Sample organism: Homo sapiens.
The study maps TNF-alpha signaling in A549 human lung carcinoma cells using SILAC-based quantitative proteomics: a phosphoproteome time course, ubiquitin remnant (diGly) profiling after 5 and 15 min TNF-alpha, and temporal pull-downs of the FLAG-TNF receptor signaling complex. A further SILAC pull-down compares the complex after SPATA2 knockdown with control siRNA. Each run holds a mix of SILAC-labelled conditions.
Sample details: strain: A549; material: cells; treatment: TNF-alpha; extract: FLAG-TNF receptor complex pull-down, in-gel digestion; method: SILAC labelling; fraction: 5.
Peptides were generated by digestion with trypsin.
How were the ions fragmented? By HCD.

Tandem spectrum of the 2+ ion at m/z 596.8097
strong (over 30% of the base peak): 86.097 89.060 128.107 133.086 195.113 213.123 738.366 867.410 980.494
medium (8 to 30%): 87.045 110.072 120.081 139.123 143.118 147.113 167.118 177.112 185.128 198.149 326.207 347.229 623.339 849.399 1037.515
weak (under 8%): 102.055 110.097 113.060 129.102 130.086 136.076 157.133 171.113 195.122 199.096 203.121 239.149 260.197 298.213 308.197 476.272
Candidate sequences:
#1 (ac)-LGLEDFESLK	secure
Mods: acetylation on the N-terminus | Elemental formula: C54H85N11O19 | Calculated mass: 1191.6023 Da | Measured neutral mass: 1191.605 Da
Assigned peaks:
y1	147.11
y2	260.20
y3	347.23
y4	476.27
y5	623.34
y6	738.37
y7	867.41
y8	980.49
y9	1037.52
b2	213.12
b3	326.21
y1-H2O	129.10
y1-NH3	130.09
y7-H2O	849.40
b2-H2O	195.11
b3-H2O	308.20
a1	128.11
a2	185.13
a3	298.21
internal-GL-CO	143.12
internal-GL	171.11
immonium L/I	86.10
immonium E	102.06
immonium F	120.08